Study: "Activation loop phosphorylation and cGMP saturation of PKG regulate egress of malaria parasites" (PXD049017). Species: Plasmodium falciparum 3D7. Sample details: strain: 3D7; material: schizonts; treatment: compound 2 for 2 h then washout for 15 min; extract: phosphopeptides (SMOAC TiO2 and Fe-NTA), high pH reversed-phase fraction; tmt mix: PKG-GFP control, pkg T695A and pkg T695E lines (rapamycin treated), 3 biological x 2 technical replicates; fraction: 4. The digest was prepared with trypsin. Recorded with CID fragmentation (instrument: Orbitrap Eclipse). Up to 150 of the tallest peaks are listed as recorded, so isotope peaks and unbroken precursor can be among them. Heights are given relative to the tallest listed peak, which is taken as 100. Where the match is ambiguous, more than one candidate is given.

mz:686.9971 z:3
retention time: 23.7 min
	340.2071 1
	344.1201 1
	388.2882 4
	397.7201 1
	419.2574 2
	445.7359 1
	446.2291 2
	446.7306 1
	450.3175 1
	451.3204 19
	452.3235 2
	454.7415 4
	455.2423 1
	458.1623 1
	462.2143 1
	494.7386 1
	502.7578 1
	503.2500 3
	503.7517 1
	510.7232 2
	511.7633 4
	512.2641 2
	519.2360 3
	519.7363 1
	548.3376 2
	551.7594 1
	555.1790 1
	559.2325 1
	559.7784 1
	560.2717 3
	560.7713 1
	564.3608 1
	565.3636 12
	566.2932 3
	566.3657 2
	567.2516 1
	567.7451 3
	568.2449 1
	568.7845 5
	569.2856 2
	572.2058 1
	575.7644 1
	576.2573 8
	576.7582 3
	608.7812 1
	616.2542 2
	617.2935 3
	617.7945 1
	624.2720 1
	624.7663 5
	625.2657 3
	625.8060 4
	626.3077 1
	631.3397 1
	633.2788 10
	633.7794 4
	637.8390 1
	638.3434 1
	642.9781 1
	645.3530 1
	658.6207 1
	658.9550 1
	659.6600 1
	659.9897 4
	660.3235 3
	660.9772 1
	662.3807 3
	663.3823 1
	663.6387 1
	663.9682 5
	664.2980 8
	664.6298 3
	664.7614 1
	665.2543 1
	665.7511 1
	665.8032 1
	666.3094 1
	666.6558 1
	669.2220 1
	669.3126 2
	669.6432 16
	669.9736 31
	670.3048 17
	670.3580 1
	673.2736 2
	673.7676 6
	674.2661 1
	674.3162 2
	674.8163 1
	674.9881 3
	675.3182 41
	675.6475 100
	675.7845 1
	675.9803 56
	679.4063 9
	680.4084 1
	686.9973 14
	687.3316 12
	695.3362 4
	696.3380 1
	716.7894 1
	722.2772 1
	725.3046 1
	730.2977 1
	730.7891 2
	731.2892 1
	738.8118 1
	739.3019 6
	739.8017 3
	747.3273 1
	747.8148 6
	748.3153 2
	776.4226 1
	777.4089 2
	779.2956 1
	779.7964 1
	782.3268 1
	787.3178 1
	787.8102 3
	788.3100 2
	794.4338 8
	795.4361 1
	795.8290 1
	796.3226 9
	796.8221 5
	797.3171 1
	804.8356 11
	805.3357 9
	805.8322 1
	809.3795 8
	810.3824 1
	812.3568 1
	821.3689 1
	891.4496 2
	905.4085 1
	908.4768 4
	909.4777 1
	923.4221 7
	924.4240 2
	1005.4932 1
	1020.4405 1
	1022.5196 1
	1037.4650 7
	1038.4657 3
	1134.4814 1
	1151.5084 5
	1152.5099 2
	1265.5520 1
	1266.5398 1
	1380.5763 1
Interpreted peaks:
451.3204	y_1
565.3636	y_2
679.4063	y_3
340.2071	y_3^2
794.4338	y_4
397.7201	y_4^2
908.4768	y_5
454.7415	y_5^2
1022.5196	y_6
511.7633	y_6^2
568.7845	y_7^2
625.8060	y_8^2
419.2574	b_1
566.2932	b_2
695.3362	b_3
809.3795	b_4
923.4221	b_5
1037.4650	b_6
1151.5084	b_7
1265.5520	b_8
1380.5763	b_9
548.3376	y_2-NH3
662.3807	y_3-NH3
776.4226	y_4-H2O
777.4089	y_4-NH3
891.4496	y_5-NH3
445.7359	y_5-H2O^2
446.2291	y_5-NH3^2
1005.4932	y_6-NH3
502.7578	y_6-H2O^2
503.2500	y_6-NH3^2
559.7784	y_7-H2O^2
560.2717	y_7-NH3^2
617.2935	y_8-NH3^2
674.3162	y_9-NH3^2
812.3568	y_11-NH3^2
631.3397	b_3-CH4SO
905.4085	b_5-H2O
1020.4405	b_6-NH3
1134.4814	b_7-NH3
686.9973	parent^3
344.1201	NND internal
458.1623	NNND internal
446.7306	y_5-NH3^2 isotope
452.3235	y_1 isotope
455.2423	y_5^2 isotope
503.7517	y_6-NH3^2 isotope
512.2641	y_6^2 isotope
560.7713	y_7-NH3^2 isotope
566.3657	y_2 isotope
569.2856	y_7^2 isotope
617.7945	y_8-NH3^2 isotope
626.3077	y_8^2 isotope
663.3823	y_3-NH3 isotope
674.8163	y_9-NH3^2 isotope
680.4084	y_3 isotope
687.3316	parent^3 isotope
696.3380	b_3 isotope
795.4361	y_4 isotope
810.3824	b_4 isotope
909.4777	y_5 isotope
924.4240	b_5 isotope
1038.4657	b_6 isotope
1152.5099	b_7 isotope
Top candidate: [TMTpro]-NM[Oxidation]ENNNNNDNNK[TMTpro]
Confidence: very strong, 99%
Calculated mass: 2057.9682 Da; Error: +0.6 ppm; Source protein: 26S protease regulatory subunit 8, putative (PF3D7_1248900, Q8I4U5); Position in protein: 25-36; Observed mass: 2057.969 Da; Stretches of unproven order: none